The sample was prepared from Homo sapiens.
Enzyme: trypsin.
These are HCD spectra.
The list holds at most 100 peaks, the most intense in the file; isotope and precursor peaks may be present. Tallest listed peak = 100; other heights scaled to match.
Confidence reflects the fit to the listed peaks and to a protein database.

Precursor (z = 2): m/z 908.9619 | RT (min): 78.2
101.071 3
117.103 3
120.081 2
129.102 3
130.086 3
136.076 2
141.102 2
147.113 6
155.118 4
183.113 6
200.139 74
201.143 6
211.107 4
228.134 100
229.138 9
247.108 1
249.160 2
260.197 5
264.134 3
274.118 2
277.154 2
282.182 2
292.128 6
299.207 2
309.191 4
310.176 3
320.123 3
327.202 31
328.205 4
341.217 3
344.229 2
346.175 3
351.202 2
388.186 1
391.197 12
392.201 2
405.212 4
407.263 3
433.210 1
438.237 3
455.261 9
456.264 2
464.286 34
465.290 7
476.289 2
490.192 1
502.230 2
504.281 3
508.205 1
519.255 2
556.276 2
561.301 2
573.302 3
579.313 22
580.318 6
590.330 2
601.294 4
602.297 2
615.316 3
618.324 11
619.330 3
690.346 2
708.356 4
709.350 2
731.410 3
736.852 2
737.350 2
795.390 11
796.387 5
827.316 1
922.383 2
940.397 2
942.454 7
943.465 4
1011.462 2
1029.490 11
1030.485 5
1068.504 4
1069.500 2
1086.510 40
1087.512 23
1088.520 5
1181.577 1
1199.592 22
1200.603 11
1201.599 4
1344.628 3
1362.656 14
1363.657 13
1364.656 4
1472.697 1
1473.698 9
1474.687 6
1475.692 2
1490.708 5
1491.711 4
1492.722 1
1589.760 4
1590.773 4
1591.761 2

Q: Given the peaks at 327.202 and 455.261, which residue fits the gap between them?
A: The gap comes to 128.059. The residue that fits is glutamine (Q), residue mass 128.059.

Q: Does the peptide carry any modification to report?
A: Yes: deamidation on N12.

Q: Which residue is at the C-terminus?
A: Lysine, symbol K.

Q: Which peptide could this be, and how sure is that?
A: NIVQYLGSFSEN(+0.98)GFIK (almost certain, 99%)

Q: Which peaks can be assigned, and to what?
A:
228.134 → b2+
200.139 → a2+
1086.510 → y10+
464.286 → y4+
327.202 → b3+
1087.512 → y10+ M+1
1199.592 → y11+
579.313 → y5+
1362.656 → y12+
1363.657 → y12+ M+1
391.197 → VQY internal
618.324 → b5+
795.390 → y7+
1200.603 → y11+ M+1
1029.490 → y9+
229.138 → b2+ M+1
455.261 → b4+
1473.698 → y13-NH3+
465.290 → y4+ M+1
942.454 → y8+
147.113 → y1+
201.143 → a2+ M+1
580.318 → y5+ M+1
292.128 → QY internal
260.197 → y2+
1088.520 → y10+ M+2
1030.485 → y9+ M+1
1490.708 → y13+
796.387 → y7+ M+1
211.107 → b2-NH3+
309.191 → b3-H2O+
1364.656 → y12+ M+2
405.212 → QYL internal
708.356 → y6+
943.465 → y8+ M+1
1201.599 → y11+ M+2
1491.711 → y13+ M+1
1068.504 → y10-H2O+
328.205 → b3+ M+1
601.294 → b5-NH3+
264.134 → QY-CO internal
504.281 → IVQY internal
407.263 → y3+
320.123 → N(+0.98)GF internal
130.086 → y1-NH3+
619.330 → b5+ M+1
731.410 → b6+
438.237 → b4-NH3+
129.102 → y1-H2O+
341.217 → IVQ internal
310.176 → b3-NH3+
101.071 → Imm-Q
736.852 → y13-H2O++
1069.500 → y10-H2O+ M+1
299.207 → a3+
249.160 → YL-CO internal
120.081 → Imm-F
456.264 → b4+ M+1
737.350 → y13-H2O++ M+1
136.076 → Imm-Y
277.154 → YL internal
590.330 → a5+
602.297 → b5-NH3+ M+1
392.201 → VQY internal M+1
690.346 → y6-H2O+
1492.722 → y13+ M+2
433.210 → N(+0.98)GFI internal
1181.577 → y11-H2O+
1472.697 → y13-H2O+

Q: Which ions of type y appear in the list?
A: y1, y2, y3, y4, y5, y6, y7, y8, y9, y10, y11, y12 and y13.

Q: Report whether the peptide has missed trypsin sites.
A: Count: 0.

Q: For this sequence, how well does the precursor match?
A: The expected m/z is 908.9594, making the error +2.7 ppm.